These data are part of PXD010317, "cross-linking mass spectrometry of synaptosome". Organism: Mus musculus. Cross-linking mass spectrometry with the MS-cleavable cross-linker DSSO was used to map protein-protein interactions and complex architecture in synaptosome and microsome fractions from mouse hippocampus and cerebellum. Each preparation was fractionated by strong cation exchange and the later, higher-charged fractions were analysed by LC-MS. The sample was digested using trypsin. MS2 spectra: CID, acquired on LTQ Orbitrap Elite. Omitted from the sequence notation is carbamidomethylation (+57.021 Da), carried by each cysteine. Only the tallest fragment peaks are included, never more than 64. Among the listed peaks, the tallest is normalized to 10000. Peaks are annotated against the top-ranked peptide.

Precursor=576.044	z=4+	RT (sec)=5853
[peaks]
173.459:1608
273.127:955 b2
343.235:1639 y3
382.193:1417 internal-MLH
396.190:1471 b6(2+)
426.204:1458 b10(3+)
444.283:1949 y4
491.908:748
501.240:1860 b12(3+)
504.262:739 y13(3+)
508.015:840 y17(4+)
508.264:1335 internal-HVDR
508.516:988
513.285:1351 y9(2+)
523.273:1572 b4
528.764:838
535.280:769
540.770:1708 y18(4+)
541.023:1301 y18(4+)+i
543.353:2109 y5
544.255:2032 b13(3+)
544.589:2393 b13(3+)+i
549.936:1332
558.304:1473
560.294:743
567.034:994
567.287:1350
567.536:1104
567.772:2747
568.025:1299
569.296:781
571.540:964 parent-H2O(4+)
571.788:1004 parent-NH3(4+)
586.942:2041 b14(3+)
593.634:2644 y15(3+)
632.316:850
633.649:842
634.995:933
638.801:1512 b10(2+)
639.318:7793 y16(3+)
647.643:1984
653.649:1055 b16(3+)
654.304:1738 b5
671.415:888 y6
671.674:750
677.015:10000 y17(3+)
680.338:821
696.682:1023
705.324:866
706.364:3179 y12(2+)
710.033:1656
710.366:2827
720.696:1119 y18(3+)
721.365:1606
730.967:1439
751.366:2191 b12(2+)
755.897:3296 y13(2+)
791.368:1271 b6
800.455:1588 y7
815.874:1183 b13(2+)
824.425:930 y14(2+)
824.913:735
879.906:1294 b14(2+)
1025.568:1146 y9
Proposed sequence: (fo)-LMLHMHVDRDPQEQVTPVK
Confidence: 80%
Could also be: none of these (20%)